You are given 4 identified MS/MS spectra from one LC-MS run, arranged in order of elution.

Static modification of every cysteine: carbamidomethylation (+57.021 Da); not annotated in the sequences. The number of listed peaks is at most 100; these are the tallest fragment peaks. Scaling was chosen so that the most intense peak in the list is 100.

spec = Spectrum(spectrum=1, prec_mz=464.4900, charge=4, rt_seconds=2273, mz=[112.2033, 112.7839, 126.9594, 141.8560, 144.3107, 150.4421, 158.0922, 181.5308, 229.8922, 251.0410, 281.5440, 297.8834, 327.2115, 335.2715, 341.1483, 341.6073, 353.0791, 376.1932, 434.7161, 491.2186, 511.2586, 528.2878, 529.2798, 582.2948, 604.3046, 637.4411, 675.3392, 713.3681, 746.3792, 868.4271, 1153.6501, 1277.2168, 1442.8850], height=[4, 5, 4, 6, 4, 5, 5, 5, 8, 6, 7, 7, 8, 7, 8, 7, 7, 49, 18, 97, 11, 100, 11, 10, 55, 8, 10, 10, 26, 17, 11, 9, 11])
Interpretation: RGLSNPNELQAAIDSNR
Posterior probability: 0.99
Elemental formula: C75H127N27O28
Monoisotopic mass: 1853.9344 Da
Precursor mass error: -1.9 ppm
Intensity explained: 73%
Assignments: y3 at 376.1932, y4 at 491.2186, y5 at 604.3046, y6 at 675.3392, y7 at 746.3792, b3 at 327.2115, b5 at 528.2878, b8 at 868.4271, b8++ at 434.7161, y1-NH3 at 158.0922, b5-NH3 at 511.2586, b11-NH3++ at 582.2948

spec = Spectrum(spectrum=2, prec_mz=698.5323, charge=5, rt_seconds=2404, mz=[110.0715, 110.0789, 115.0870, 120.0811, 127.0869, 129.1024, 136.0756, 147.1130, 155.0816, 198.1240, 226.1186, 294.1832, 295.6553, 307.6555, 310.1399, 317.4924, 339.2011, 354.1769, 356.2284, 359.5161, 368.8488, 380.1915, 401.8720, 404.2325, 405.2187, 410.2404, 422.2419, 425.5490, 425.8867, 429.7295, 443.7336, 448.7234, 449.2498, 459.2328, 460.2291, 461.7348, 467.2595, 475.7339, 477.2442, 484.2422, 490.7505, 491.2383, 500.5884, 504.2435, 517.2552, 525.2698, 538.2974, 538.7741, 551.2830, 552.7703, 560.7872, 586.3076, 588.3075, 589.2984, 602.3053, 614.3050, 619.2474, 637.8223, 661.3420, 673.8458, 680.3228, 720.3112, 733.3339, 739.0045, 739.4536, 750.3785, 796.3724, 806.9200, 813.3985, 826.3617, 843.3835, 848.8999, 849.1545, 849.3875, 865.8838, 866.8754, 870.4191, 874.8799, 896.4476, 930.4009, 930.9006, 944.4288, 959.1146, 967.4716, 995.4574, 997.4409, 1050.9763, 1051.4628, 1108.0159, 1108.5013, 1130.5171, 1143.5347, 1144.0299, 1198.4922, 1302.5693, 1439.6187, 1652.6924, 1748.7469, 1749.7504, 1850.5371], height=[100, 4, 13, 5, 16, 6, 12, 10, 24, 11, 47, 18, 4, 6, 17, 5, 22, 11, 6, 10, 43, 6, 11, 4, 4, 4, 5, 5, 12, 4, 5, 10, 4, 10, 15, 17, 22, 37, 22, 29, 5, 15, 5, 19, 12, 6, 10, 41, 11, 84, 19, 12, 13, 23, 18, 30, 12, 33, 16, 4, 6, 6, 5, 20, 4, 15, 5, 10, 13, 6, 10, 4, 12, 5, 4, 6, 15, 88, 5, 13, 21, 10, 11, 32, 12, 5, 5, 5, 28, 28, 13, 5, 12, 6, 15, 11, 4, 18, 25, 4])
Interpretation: PGPGPAHPGGAAHVAPQLQPPDHGDWTYEEQFK
Posterior probability: 0.99
Elemental formula: C158H222N44O47
Monoisotopic mass: 3487.6334 Da
Precursor mass error: -2.4 ppm
Intensity explained: 74%
Assignments: y1 at 147.1130, y2 at 294.1832, y3 at 422.2419, y4 at 551.2830, y5 at 680.3228, y6 at 843.3835, y7 at 944.4288, y8 at 1130.5171, y10 at 1302.5693, y11 at 1439.6187, y11++ at 720.3112, y13++ at 826.3617, y14 at 1748.7469, y14++ at 874.8799, y16++ at 995.4574, y18++ at 1108.0159, y18+++ at 739.0045, y19++ at 1143.5347, y26+++ at 959.1146, b2 at 155.0816, b6 at 477.2442, b7 at 614.3050, b7++ at 307.6555, b11 at 896.4476, b11++ at 448.7234, b12 at 967.4716, b12++ at 484.2422, b13++ at 552.7703, b13+++ at 368.8488, b14++ at 602.3053, b14+++ at 401.8720, b15++ at 637.8223, b15+++ at 425.5490, b17++ at 750.3785, b17+++ at 500.5884, b18++ at 806.9200, y1-H2O at 129.1024, y3-H2O at 404.2325, y3-NH3 at 405.2187, y14-H2O++ at 865.8838, y15-NH3++ at 930.4009, y17-NH3++ at 1050.9763, b6-H2O at 459.2328, a2 at 127.0869, a6 at 449.2498, a7 at 586.3076, internal PQ-CO at 198.1240, internal PQ at 226.1186, internal PPD at 310.1399, internal PQL at 339.2011, internal PGGAA at 354.1769, internal APQL at 410.2404, internal PGPAH at 460.2291, internal PQLQ at 467.2595, internal PGGAAH at 491.2383, internal PAHPGG at 517.2552, internal PPDHGD at 619.2474, imm(H) at 110.0715, imm(F) at 120.0811, imm(Y) at 136.0756, y15-NH3++ M+1 at 930.9006, y19++ M+1 at 1144.0299, y14 M+1 at 1749.7504

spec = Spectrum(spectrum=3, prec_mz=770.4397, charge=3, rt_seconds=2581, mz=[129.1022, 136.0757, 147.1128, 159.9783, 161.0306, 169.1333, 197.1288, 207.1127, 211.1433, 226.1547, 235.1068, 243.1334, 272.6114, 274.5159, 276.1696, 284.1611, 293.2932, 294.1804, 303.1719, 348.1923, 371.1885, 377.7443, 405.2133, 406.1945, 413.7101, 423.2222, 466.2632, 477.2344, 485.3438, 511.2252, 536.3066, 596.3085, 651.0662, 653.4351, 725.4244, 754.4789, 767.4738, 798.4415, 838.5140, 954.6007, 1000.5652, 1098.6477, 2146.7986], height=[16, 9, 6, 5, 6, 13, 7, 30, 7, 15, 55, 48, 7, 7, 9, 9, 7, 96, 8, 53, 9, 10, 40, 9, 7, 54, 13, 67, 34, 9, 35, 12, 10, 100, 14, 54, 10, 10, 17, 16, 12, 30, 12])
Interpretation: LPVSSLGLAASTNGSSITPAPKIK
Posterior probability: 0.90
Elemental formula: C102H177N27O33
Monoisotopic mass: 2308.3002 Da
Precursor mass error: -1.3 ppm
Intensity explained: 34%
Assignments: y1 at 147.1128, y4 at 485.3438, y6 at 653.4351, y7 at 754.4789, y7++ at 377.7443, y9 at 954.6007, y11 at 1098.6477, y21++ at 1000.5652, b2 at 211.1433, b8 at 767.4738, b9 at 838.5140, y1-H2O at 129.1022, b5-H2O at 466.2632, internal PVS at 284.1611

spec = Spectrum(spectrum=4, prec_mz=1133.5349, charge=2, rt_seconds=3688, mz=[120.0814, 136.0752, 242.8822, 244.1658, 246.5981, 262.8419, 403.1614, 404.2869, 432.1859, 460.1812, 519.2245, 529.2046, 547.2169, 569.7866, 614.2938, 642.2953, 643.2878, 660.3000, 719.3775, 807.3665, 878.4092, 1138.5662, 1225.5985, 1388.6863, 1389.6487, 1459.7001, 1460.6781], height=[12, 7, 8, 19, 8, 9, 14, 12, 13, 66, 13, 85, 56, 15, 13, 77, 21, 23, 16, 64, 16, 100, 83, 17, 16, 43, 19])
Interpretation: [Gln->pyro-Glu]-QSFGGSLFAYSPGGAHGMLSSPK
Posterior probability: 0.90
Elemental formula: C102H148N26O31S
Monoisotopic mass: 2265.0525 Da
Precursor mass error: +1.2 ppm
Intensity explained: 84%
Assignments: y2 at 244.1658, y7 at 719.3775, y12 at 1138.5662, y12++ at 569.7866, y13 at 1225.5985, y15 at 1459.7001, b4 at 403.1614, b5 at 460.1812, b6 at 547.2169, b7 at 660.3000, b8 at 807.3665, b9 at 878.4092, b6-H2O at 529.2046, b7-H2O at 642.2953, a5 at 432.1859, imm(F) at 120.0814, imm(Y) at 136.0752

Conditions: Source species: Homo sapiens. Enzyme: trypsin. Fragmentation | HCD.